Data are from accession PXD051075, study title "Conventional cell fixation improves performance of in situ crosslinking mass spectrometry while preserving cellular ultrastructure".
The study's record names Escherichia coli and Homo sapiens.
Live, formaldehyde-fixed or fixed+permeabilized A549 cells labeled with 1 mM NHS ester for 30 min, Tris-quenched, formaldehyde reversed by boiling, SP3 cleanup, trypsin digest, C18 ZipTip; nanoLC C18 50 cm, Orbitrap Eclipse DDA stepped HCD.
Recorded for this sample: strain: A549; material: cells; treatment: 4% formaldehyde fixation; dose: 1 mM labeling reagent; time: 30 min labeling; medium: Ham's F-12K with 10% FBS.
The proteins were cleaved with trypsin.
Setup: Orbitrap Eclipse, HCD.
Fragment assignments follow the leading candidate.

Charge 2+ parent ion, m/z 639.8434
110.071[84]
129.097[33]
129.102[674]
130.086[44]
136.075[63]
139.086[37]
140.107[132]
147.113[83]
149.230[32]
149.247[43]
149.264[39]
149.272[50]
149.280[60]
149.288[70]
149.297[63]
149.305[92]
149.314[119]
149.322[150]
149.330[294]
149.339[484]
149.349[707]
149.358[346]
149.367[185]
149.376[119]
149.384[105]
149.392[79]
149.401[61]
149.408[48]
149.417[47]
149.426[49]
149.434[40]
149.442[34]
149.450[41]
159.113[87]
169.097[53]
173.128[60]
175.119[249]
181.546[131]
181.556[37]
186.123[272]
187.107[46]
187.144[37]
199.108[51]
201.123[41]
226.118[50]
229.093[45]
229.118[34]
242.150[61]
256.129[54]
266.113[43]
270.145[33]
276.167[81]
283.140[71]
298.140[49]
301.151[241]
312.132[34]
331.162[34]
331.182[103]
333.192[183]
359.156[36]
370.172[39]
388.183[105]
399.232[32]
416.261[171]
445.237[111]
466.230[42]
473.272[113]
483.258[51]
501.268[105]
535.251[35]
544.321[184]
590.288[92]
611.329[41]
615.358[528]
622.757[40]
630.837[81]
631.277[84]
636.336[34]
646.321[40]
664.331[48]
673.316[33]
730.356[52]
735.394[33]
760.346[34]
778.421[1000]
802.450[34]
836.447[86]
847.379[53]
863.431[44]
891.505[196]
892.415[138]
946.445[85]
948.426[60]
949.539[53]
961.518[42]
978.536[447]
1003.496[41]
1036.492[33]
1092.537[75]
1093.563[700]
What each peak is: 175.119 [y1 +R], 416.261 [y3 +GK[+56.0262]], 544.321 [y4 +Q], 615.358 [y5 +A], 778.421 [y6 +Y], 891.505 [y7 +L], 978.536 [y8 +S], 1093.563 [y9 +D], 611.329 [y10(2+) +K], 186.123 [b2 +GK], 301.151 [b3 +D], 388.183 [b4 +S], 501.268 [b5 +L], 664.331 [b6 +Y], 863.431 [b8 +AQ], 399.232 [y3-17], 961.518 [y8-17], 169.097 [b2-17], 283.140 [b3-18], 370.172 [b4-18], 483.258 [b5-18], 646.321 [b6-18], 473.272 [a5], 636.336 [a6], 630.837 [precursor-18(2+)], 173.128 [internal SL-28], 201.123 [internal SL], 242.150 [internal GK[+56.0262]], 331.162 [internal KDS], 136.075 [Y immonium]
Rank 1: GKDSLYAQGK[+56.0262]R
Estimated confidence: strong
Modifications: propionylation on K10 | Monoisotopic mass: 1277.6728 Da | Explained intensity: 43% | Cleavages seen: 9 of 10 | Source protein: Large ribosomal subunit protein eL42 (RPL36A, P83881) | Measured neutral mass: 1277.672 Da | Residues the ladder does not order: G9-K10